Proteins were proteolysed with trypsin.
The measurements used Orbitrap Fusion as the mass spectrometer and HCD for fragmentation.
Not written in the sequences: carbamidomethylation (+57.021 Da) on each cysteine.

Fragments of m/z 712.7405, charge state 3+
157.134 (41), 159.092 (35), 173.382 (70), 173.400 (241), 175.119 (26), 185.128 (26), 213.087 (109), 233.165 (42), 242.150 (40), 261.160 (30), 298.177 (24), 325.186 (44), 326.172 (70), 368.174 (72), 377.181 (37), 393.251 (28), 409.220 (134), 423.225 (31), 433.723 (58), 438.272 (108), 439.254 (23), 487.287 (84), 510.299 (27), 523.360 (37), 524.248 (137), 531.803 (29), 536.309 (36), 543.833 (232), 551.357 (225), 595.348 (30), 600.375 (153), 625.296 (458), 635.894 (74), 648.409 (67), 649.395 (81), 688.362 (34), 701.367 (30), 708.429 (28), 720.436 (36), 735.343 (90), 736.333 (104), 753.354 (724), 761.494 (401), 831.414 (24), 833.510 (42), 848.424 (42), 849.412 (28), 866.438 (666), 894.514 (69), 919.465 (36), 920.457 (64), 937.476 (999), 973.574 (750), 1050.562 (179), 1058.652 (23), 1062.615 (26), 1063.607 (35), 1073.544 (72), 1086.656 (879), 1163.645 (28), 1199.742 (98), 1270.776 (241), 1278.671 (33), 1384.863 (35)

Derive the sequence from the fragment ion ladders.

A neutral mass of 2135.200 Da follows from the precursor at m/z 712.7405 with charge 3+.

The y-ion series, read from the C-terminus, with a start of 19.018 (water plus a proton):
y1 175.119: +156.101 = R
y3 409.220: +234.101 = a gap that could be A + Y, or F + S, or H + P
y4 524.248: +115.028 = D
y5 625.296: +101.048 = T
y6 753.354: +128.058 = Q
y7 866.438: +113.084 = L/I
y8 937.476: +71.038 = A
y9 1050.562: +113.086 = L/I
y10 1163.645: +113.083 = L/I
y11 1278.671: +115.026 = D
How far from the last y ion to MH+? 857.54 = unidentified residues

Start at 1.007 (a proton) and follow the b series from the N-terminus:
b ion 438.272: +437.265 = unidentified residues
b ion 551.357: +113.085 = L/I
b ion 648.409: +97.052 = P
b ion 761.494: +113.085 = L/I
b ion 973.574: +212.080 = a gap that could be D + P
b ion 1086.656: +113.082 = L/I
b ion 1199.742: +113.086 = L/I
b ion 1270.776: +71.034 = A

Given the precursor mass, the b ion at 761.494 and the y ion at 1278.671 break bonds that are 97.05 apart: P

That gives [437.265]LPLPDLLALQTD[234.101]R; these steps do not settle the rest. Leu and Ile weigh the same, so both are written L.

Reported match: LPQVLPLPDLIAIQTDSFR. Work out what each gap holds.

437.265 Da is LPQV, whose residues add up to 437.264.
234.101 Da is SF, whose residues add up to 234.100.
The peptide's calculated mass is 2135.199 Da.

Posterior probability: 98%
Annotated peaks: internal-IA-CO at 157.134; y1 at 175.119; internal-IA at 185.128; internal-PD at 213.087; internal-IQ at 242.150; internal-PQV at 325.186; internal-LPD at 326.172; y6-H2O++ at 368.174; y6++ at 377.181; y3 at 409.220; internal-PLPD at 423.225; y7++ at 433.723; b4 at 438.272; internal-LPDL at 439.254; a5 at 523.360; y4 at 524.248; internal-PLPDL at 536.309; b5 at 551.357; y5 at 625.296; b6 at 648.409; internal-PLPDLI at 649.395; y12++ at 688.362; y6-H2O at 735.343; y6-NH3 at 736.333; y6 at 753.354; b7 at 761.494; y7-H2O at 848.424; y7-NH3 at 849.412; y7 at 866.438; y8-H2O at 919.465; y8-NH3 at 920.457; y8 at 937.476; b9 at 973.574; y9 at 1050.562; b10 at 1086.656; y10 at 1163.645; b11 at 1199.742; b12 at 1270.776; y11 at 1278.671